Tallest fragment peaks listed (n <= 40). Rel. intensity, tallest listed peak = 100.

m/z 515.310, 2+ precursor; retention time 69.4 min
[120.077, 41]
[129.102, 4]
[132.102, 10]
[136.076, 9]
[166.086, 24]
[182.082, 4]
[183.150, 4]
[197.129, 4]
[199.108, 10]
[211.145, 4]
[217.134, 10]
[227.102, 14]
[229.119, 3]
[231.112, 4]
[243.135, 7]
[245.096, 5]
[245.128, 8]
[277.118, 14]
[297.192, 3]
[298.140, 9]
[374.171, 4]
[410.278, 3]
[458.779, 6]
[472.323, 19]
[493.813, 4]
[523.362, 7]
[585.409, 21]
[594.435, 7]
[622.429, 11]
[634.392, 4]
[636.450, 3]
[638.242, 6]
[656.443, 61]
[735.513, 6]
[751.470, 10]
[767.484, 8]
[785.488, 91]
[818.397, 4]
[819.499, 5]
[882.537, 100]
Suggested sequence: FPEALARLL, 0.85 / FPEALRLAL, 0.15
More than one sequence is compatible with the scan.
Chemical formula: C49H80N12O12
Calculated mass: 1028.6019 Da
Matched intensity: 64%
Measured neutral mass: 1028.605 Da
Order not shown by the fragments: A6-L8
Fragment assignments for the first candidate: {"132.102": "y1", "199.108": "int(PE-CO)", "217.134": "a2", "227.102": "int(PE)", "245.128": "b2", "298.140": "int(PEA)", "374.171": "b3", "472.323": "y4", "585.409": "y5", "656.443": "y6", "767.484": "y7-H2O", "785.488": "y7", "882.537": "y8"}
Likely interfering peptide: LPAKILVEF/2 at m/z 515.33, with y1 166.086, b2 211.145, b4 410.278, b5 523.362, b7 735.513, y7 819.499

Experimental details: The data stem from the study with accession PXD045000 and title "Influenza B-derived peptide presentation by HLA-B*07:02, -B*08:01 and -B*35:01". The sample material stems from Homo sapiens. Cryomilled cell lysis, HLA-I immunoaffinity purification with W6/32, acid elution, RP-HPLC fractionation pooled into 9 pools, iRT peptides spiked; DDA LC-MS/MS on Q Exactive Plus. The sample: strain: C1R.B*35:01; material: B-lymphoblastoid cells; genotype: transfected with HLA-B*35:01; treatment: uninfected; extract: HLA class I peptides immunopurified with W6/32 antibody; fraction: pool 4. No protease was used to prepare these peptides.